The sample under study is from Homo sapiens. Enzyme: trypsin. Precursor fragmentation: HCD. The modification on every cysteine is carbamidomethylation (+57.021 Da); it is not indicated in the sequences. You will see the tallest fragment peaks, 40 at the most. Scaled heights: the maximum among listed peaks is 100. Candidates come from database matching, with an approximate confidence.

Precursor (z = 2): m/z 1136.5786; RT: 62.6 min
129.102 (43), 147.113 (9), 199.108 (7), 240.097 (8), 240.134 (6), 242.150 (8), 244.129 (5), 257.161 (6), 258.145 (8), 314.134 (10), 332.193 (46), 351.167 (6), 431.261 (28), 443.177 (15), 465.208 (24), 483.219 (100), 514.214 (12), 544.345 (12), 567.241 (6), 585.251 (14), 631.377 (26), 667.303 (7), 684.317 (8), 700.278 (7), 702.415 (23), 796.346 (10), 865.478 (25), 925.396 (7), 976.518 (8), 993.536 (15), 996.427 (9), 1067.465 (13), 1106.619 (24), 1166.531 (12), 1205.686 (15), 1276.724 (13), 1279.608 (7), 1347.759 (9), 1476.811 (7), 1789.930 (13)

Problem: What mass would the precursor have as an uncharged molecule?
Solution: The value is 2271.143 Da, the product of (m/z − 1.00728) and 2.

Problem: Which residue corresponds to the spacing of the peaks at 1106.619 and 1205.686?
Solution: Observed difference: 99.067. Matching residue: valine (V). Residue mass: 99.068.

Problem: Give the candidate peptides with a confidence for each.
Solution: (pyro)-QQKDPSEEAAVLQYASLVGQK, high, 99%

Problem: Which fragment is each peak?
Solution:
y1+: 147.113
y3+: 332.193
y4+: 431.261
y5+: 544.345
y6+: 631.377
y7+: 702.415
y8+: 865.478
y9+: 993.536
y10+: 1106.619
y11+: 1205.686
y12+: 1276.724
y13+: 1347.759
y14+: 1476.811
y17+: 1789.930
b2+: 240.097
b4+: 483.219
b6+: 667.303
b7+: 796.346
b8+: 925.396
b9+: 996.427
b10+: 1067.465
b11+: 1166.531
b12+: 1279.608
y1-H2O+: 129.102
y2-H2O+: 257.161
y2-NH3+: 258.145
y9-NH3+: 976.518
b3-NH3+: 351.167
b4-H2O+: 465.208
LQ internal: 242.150
KD internal: 244.129
PSE internal: 314.134
PSEE internal: 443.177
PSEEA internal: 514.214
PSEEAA internal: 585.251

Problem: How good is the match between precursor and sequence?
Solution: By calculation the m/z is 1136.5764, which means an error of +1.9 ppm.

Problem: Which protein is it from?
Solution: Arginyl-tRNA--protein transferase 1 (ATE1, O95260), residues 488 to 508.

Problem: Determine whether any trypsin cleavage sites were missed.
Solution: 1 found, after K3.